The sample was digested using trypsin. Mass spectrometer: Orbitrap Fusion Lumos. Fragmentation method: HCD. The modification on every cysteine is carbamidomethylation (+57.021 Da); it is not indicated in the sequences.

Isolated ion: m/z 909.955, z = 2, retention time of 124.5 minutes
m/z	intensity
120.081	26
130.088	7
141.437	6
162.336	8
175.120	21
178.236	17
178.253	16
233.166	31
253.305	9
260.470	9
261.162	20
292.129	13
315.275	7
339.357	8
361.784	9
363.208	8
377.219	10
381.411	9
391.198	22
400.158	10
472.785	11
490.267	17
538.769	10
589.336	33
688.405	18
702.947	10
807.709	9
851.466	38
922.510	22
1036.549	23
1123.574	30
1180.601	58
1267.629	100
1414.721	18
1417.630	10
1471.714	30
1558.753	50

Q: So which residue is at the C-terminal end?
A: Arginine, R.

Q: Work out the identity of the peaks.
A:
ion	m/z
y(12)	1267.629
y(11)	1180.601
y(15)	1558.753
y(7)	851.466
y(5)	589.336
a(2)	233.166
y(14)	1471.714
y(10)	1123.574
Imm-F	120.081
y(9)	1036.549
y(3)	391.198
y(8)	922.510
y(1)	175.120
b(2)	261.162
y(13)	1414.721
y(6)	688.405
y(4)	490.267
internal-SGF	292.129

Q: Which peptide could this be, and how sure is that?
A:
#1 FLSGFSGSNAYVVVTDR, probability 0.99

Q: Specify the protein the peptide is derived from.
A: Xaa-Pro aminopeptidase app-1 (app-1, O44750), residues 53 to 69.

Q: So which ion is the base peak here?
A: For m/z 1267.629, the assignment is y(12): the last 12 residues (SGSNAYVVVTDR), charge 1+.

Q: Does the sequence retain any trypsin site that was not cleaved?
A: Count: 0.

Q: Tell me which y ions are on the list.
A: y1, y3, y4, y5, y6, y7, y8, y9, y10, y11, y12, y13, y14 and y15.